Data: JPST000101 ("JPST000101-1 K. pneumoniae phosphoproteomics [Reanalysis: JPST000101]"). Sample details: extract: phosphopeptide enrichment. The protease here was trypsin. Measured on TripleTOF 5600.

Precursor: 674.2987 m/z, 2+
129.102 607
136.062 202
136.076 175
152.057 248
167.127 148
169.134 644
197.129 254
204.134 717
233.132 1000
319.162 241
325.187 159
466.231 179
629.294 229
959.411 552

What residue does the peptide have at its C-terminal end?
It is lysine (K).

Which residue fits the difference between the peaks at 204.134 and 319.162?
The gap amounts to 115.028; the matching residue is aspartate (D) at residue mass 115.027.

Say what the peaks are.
y1-18 129.10
immonium Y 136.08
b2-64 197.13
y2 204.13
a2 233.13
y3 319.16
b3-64 325.19
y4 466.23
y5 629.29
y8 959.41

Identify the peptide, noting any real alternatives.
{"M[Oxidation]LQSNEYFDGK": "99%"}

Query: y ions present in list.
y2, y3, y4, y5 and y8.